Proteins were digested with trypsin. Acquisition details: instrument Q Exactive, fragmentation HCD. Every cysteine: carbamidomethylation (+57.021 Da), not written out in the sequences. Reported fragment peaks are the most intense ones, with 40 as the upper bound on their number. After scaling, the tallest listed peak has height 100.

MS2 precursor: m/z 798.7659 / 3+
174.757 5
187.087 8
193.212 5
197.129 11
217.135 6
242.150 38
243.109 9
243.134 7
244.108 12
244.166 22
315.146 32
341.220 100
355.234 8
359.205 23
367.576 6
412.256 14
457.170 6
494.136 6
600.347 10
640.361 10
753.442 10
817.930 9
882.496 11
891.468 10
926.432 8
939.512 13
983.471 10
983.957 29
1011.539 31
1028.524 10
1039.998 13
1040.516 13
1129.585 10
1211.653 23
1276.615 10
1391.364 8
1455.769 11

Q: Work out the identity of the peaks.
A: 244.166: y2 +PK; 341.220: y3 +P; 412.256: y4 +A; 640.361: y6 +EV; 753.442: y7 +I; 882.496: y8 +E; 1011.539: y9 +E; 1211.653: y11 +SI; 1455.769: y13 +PF; 242.150: b3 +AAV; 355.234: b4 +L; 939.512: b9; 243.109: internal-NQ; 243.134: internal-IE; 244.108: internal-WG

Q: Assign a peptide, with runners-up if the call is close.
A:
1) AAVLWGVNQPFSIEEIEVAPPK, 99%
Probably mixed in: AGWLDSELNMFTHQYLQPSR, 3+, precursor 798.39. Ions: 315.146: b3; 359.205: y3; 600.347: y5; 891.468: y7; 1028.524: y8